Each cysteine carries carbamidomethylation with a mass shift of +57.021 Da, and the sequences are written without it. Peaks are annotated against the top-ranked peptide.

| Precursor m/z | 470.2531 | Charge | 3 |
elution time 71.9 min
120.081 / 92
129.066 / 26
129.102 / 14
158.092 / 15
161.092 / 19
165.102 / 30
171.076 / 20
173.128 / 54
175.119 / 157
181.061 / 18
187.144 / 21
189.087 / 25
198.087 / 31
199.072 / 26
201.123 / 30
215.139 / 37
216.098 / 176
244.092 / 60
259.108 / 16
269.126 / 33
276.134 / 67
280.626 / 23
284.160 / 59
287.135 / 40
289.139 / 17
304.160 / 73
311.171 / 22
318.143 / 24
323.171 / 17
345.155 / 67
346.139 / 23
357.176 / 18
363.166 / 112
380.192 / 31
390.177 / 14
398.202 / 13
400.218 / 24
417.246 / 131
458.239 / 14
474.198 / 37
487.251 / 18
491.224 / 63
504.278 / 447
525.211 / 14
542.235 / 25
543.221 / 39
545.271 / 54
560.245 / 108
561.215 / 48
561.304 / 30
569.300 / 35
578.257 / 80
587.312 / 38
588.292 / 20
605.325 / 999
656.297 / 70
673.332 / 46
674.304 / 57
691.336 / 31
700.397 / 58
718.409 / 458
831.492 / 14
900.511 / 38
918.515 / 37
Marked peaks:
175.119 y1 +R
304.160 y2 +E
417.246 y3 +L
504.278 y4 +S
605.325 y5 +T
718.409 y6 +I
831.492 y7 +I
216.098 b2 +TN
363.166 b3 +F
491.224 b4 +Q
578.257 b5 +S
691.336 b6 +I
158.092 y1-NH3
287.135 y2-NH3
400.218 y3-NH3
487.251 y4-NH3
587.312 y5-H2O
700.397 y6-H2O
900.511 y8-H2O
198.087 b2-H2O
199.072 b2-NH3
345.155 b3-H2O
346.139 b3-NH3
474.198 b4-NH3
560.245 b5-H2O
673.332 b6-H2O
161.092 int. TS-CO
171.076 int. TS-H2O
173.128 int. SI-CO
187.144 int. IT-CO
189.087 int. TS
201.123 int. SI
215.139 int. IT
276.134 int. FQ
390.177 int. NFQ
120.081 Imm-F
Suggested sequence: TNFQSIITSLER, probability 99%
Mods: none | Elemental formula: C61H101N17O21 | Calculated mass: 1407.7358 Da | Bonds covered: 10 of 11 | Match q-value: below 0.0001 | Organism: Sordaria macrospora | Measured neutral mass: 1407.737 Da

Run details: Sample from Sordaria macrospora. Proteins were cut into peptides with trypsin.